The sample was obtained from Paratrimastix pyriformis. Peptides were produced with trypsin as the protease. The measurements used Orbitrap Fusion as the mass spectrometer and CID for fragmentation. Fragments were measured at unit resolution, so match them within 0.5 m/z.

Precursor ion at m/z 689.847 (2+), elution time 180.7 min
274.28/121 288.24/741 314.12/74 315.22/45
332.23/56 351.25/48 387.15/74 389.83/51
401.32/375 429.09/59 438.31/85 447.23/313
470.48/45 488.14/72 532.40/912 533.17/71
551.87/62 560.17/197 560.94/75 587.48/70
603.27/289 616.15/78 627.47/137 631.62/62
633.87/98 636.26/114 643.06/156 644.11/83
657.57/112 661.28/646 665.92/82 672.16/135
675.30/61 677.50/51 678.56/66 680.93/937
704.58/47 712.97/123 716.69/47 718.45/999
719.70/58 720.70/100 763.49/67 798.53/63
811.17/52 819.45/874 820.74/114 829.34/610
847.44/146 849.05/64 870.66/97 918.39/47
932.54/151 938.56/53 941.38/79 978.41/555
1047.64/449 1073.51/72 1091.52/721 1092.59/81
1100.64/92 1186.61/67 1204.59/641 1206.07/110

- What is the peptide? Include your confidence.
  [Acetyl]-MSADLTWMILR
Confidence: almost certain
Competing matches: none found

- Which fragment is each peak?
  288.24 is y2; 314.12 is b3-H2O; 332.23 is b3; 401.32 is y3; 429.09 is b4-H2O; 447.23 is b4; 532.40 is y4; 560.17 is b5 or y9^2; 603.27 is y10^2; 661.28 is b6; 680.93 is parent-H2O^2; 718.45 is y5; 819.45 is y6; 829.34 is b7-H2O; 847.44 is b7; 932.54 is y7; 978.41 is b8; 1047.64 is y8; 1073.51 is b9-H2O; 1091.52 is b9; 1092.59 is b9 13C; 1100.64 is y9-H2O; 1186.61 is b10-H2O; 1204.59 is b10

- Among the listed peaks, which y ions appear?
  y2, y3, y4, y5, y6, y7, y8 and y10.

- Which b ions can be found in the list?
  b3, b4, b6, b7, b8, b9 and b10.

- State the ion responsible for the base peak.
  mz=718.45; ion=y5; description=the last 5 residues (WMILR), charge 1+